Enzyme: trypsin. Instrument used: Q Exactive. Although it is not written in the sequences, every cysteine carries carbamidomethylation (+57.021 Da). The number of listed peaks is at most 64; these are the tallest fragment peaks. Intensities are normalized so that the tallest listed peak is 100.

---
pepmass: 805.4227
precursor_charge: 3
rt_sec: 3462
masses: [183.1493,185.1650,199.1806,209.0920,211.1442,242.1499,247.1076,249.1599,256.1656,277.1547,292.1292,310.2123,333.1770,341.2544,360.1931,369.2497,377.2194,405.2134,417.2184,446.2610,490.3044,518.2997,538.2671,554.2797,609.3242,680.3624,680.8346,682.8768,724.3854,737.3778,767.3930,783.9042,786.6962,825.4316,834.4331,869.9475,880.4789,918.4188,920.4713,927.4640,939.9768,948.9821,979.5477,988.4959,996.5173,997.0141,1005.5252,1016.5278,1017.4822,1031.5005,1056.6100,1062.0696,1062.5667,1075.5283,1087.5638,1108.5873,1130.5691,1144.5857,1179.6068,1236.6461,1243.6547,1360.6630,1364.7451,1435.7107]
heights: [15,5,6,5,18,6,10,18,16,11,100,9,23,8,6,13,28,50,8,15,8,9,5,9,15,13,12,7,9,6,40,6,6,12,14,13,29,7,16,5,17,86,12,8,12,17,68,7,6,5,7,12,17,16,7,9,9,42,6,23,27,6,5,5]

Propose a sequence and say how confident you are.
GAYIIGTATSDKGAEVISAYLGEK, 99%

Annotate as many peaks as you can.
int. YI-CO 249.1599, int. YI 277.1547, b3 292.1292, y3 333.1770, a4 377.2194, b4 405.2134, y4 446.2610, a5 490.3044, b5 518.2997, y5 609.3242, y6 680.3624, y13 2+ 682.8768, y7 767.3930, y15 2+ 783.9042, y16 2+ 834.4331, y17 2+ 869.9475, y8 880.4789, y18 2+ 920.4713, y19-H2O 2+ 939.9768, y19 2+ 948.9821, y9 979.5477, y20-H2O 2+ 996.5173, y20-NH3 2+ 997.0141, y20 2+ 1005.5252, y21 2+ 1062.0696, y21 2+ M+1 1062.5667, y10 1108.5873, y12 1236.6461, y13 1364.7451, b15 1435.7107

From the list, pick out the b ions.
b3, b4, b5 and b15.

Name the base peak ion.
At m/z 292.1292 the ion is b3, which denotes the first 3 residues (GAY), charge 1+.

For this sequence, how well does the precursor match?
m/z (calc) = 805.4198; error = +3.6 ppm.

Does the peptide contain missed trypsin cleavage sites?
1, located after K12.